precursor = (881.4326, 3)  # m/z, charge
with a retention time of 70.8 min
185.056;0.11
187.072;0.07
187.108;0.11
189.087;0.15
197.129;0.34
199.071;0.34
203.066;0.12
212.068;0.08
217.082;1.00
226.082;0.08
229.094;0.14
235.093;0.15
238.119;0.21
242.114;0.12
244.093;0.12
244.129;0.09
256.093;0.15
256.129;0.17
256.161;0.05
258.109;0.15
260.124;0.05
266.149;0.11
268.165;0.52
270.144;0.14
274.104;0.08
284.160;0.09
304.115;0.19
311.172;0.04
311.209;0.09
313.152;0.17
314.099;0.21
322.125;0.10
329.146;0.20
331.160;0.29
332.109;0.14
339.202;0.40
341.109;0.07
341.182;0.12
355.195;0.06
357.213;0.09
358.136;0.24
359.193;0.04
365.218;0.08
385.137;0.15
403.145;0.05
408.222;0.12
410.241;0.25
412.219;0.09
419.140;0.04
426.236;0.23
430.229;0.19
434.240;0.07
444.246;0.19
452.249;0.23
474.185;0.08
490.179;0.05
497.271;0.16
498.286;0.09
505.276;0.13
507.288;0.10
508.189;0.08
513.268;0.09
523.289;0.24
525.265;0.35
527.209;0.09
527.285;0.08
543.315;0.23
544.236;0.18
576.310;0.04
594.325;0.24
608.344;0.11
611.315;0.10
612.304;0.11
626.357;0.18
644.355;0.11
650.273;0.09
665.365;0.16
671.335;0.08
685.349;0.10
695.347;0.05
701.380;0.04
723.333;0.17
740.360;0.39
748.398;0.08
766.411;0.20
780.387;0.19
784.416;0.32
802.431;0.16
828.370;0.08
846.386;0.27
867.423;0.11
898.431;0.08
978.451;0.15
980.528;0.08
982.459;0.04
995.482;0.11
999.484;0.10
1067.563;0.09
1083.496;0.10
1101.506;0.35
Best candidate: VSTAALTGTPVSVNNEPSAPVAAADSES
Match confidence: 90%
Molecular formula: C110H180N30O45 | Monoisotopic mass: 2641.2719 Da | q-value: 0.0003
Ion assignments:
m/z 217.082: y2-H2O
m/z 268.165: APV internal
m/z 339.202: APVA internal
m/z 1101.506: y12
m/z 525.265: PVAAAD internal
m/z 784.416: b9-H2O
m/z 331.160: STAA internal
m/z 846.386: y9
m/z 410.241: PVAAA internal
m/z 358.136: NNE internal
m/z 523.289: PSAPVA internal
m/z 452.249: PSAPV internal
m/z 543.315: b6
m/z 238.119: GTP-H2O internal
m/z 314.099: DSE-H2O internal
m/z 329.146: AAAD internal
m/z 304.115: y3-H2O
m/z 430.229: b5
m/z 626.357: b7-H2O
m/z 256.129: GTP internal
m/z 497.271: PVSVN internal
m/z 802.431: b9
m/z 256.093: ADS-H2O internal
m/z 258.109: AAD internal
m/z 235.093: y2
m/z 332.109: DSE internal
m/z 270.144: b3-H2O
m/z 242.114: STA-H2O internal
m/z 341.182: b4-H2O
m/z 266.149: PVS-H2O internal
m/z 187.108: b2
m/z 1083.496: y12-H2O
m/z 322.125: y3
m/z 611.315: PVSVNN internal
m/z 412.219: b5-H2O
m/z 357.213: TAAL internal
m/z 284.160: PVS internal
m/z 244.129: TAA internal
m/z 508.189: y5
m/z 828.370: y9-H2O
m/z 274.104: ADS internal
m/z 260.124: STA internal
m/z 490.179: y5-H2O
m/z 403.145: ADSE internal
m/z 419.140: y4-H2O
m/z 701.380: b8
m/z 359.193: b4

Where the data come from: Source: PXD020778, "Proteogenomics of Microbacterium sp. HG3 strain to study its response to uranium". The analysed material came from Microbacterium sp. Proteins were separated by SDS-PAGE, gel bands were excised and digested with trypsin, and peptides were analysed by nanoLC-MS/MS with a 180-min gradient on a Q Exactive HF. Conditions of this sample: strain: HG3. Proteins were digested with trypsin. Measurements were performed with Q Exactive HF as the instrument.